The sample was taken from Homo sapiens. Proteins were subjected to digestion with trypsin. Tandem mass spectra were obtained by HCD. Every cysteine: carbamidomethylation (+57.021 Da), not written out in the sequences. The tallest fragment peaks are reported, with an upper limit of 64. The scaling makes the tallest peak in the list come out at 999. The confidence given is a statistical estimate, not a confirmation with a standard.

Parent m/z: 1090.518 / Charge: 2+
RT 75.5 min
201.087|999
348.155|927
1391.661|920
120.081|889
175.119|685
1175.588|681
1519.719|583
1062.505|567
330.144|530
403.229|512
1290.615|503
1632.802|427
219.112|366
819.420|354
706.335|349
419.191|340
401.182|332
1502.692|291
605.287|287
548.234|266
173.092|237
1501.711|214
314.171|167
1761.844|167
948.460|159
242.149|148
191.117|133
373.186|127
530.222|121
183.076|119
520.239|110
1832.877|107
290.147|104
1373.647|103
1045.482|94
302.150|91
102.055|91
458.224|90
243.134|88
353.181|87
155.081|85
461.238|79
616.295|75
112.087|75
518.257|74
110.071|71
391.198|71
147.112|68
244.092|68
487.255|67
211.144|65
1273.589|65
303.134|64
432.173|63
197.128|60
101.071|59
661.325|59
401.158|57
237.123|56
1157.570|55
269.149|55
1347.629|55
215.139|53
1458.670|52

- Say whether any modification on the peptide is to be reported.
  No, none to report.

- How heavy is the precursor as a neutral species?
  From (m/z − 1.00728) × 2 we get 2179.021 Da.

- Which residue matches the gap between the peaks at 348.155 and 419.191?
  Peak-to-peak difference 71.036; matches alanine (A), residue mass 71.037.

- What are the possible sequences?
    EAFAELQTDINELTSDLDR (99%)

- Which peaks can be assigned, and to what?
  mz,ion
175.12,y1
290.15,y2
403.23,y3
518.26,y4
605.29,y5
706.34,y6
819.42,y7
948.46,y8
1062.51,y9
1175.59,y10
1290.62,y11
1391.66,y12
1519.72,y13
1632.80,y14
1761.84,y15
1832.88,y16
201.09,b2
348.16,b3
419.19,b4
548.23,b5
1045.48,y9-NH3
1157.57,y10-H2O
1273.59,y11-NH3
1373.65,y12-H2O
1501.71,y13-H2O
1502.69,y13-NH3
183.08,b2-H2O
330.14,b3-H2O
401.18,b4-H2O
530.22,b5-H2O
102.06,a1
173.09,a2
391.20,a4
520.24,a5
191.12,AF-CO internal
197.13,LT-H2O internal
215.14,LT internal
219.11,AF internal
242.15,LQ internal
243.13,EL internal
244.09,NE internal
314.17,AEL internal
458.22,LQTD internal
461.24,FAEL internal
101.07,imm(Q)
112.09,imm(R-NH3)
120.08,imm(F)